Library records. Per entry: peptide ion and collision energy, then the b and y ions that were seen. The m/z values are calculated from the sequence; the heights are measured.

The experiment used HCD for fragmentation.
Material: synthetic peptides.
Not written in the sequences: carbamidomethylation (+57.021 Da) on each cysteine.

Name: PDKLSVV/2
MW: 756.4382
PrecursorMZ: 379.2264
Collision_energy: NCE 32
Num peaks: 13
118.09 100 y1
213.09 31 b2
217.15 18 y2
227.64 3 b4^2
271.15 7 b5^2
304.19 3 y3
320.69 8 b6^2
341.18 66 b3
454.27 48 b4
541.30 44 b5
545.37 9 y5
640.37 22 b6
660.39 28 y6

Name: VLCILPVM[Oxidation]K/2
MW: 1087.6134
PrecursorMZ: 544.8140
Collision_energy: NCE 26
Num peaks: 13
147.11 5 y1
213.16 41 b2
294.15 6 y2
373.19 45 b3
438.74 72 y7^2
486.27 15 b4
490.27 92 y4
495.28 18 y8^2
599.36 8 b5
603.35 65 y5
716.44 49 y6
876.47 100 y7
989.55 6 y8

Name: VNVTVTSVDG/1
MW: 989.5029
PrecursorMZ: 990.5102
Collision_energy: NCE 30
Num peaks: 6
214.12 100 b2
313.19 55 b3
414.23 73 b4
513.30 27 b5
614.35 24 b6
701.38 11 b7

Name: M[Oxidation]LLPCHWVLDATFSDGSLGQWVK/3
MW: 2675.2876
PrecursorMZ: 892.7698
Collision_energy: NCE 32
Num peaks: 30
147.11 48 y1
246.18 15 y2
261.13 72 b2
374.21 100 b3
384.68 5 b6^2
432.26 32 y3
477.72 12 b7^2
495.26 5 y9^2
527.25 17 b8^2
560.32 7 y4
583.80 6 b9^2
612.31 7 y11^2
617.34 49 y5
641.31 25 b10^2
676.83 8 b11^2
730.42 18 y6
768.35 8 b6
817.46 12 y7
874.48 61 y8
954.43 16 b7
989.51 53 y9
1053.50 27 b8
1076.54 80 y10
1166.58 21 b9
1223.61 39 y11
1281.61 14 b10
1324.65 22 y12
1352.65 9 b11
1510.72 11 y14
1623.80 8 y15

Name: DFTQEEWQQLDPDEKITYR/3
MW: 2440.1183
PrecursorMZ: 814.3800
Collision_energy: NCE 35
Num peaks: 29
175.12 18 y1
263.10 40 b2
338.18 10 y2
340.71 2 y5^2
364.15 14 b3
405.23 4 y6^2
439.23 30 y3
462.74 5 y7^2
492.21 2 b4
511.27 79 y8^2
552.31 23 y4
568.78 11 y9^2
621.25 6 b5
625.32 6 y10^2
689.35 7 y11^2
750.29 3 b6
753.38 4 y12^2
809.45 28 y6
846.42 8 y13^2
910.94 6 y14^2
924.48 10 y7
975.47 6 y15^2
1021.53 100 y8
1039.49 3 y16^2
1090.02 2 y17^2
1136.56 24 y9
1249.64 9 y10
1377.70 6 y11
1505.76 2 y12